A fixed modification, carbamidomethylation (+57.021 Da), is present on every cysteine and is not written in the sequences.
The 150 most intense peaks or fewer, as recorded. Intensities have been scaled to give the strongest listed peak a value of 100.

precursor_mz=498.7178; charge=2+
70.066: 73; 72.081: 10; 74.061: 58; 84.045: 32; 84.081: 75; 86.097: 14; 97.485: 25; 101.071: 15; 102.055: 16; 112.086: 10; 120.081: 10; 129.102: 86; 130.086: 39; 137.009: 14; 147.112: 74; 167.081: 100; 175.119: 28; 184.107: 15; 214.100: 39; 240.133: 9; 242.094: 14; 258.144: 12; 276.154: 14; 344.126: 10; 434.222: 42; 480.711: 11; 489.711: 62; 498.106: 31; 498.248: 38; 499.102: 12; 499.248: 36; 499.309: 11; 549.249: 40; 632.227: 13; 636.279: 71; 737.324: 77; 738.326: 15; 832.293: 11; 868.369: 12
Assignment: QMTSDSAEK (0.99)
Modifications: none; Molecular formula: C38H65N11O18S; Calculated mass: 995.4230 Da; Precursor mass error: -1.9 ppm; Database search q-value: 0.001; Source protein: Brain enriched myelin associated protein 1 (EGK_02280, G7N4H9); Taxon: Macaca mulatta; Measured neutral mass: 995.421 Da; Order taken from the database: S6-A7
Fragment assignments: y1 147.112, y2 276.154, y4 434.222, y5 549.249, y6 636.279, y7 737.324, y8 868.369, y1-18 129.102, y1-17 130.086, y2-18 258.144, b2-18 242.094, b3-17 344.126, b6-18 632.227, a1 101.071, p-18(2+) 489.711, imm T 74.061, imm E-18 84.045, imm K-17 84.081, imm E 102.055, y7 M+1 738.326

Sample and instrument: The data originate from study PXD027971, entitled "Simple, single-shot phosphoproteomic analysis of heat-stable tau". The study covers Macaca mulatta and Rattus norvegicus. The enzyme used for digestion was trypsin. The measurements were made on Q Exactive.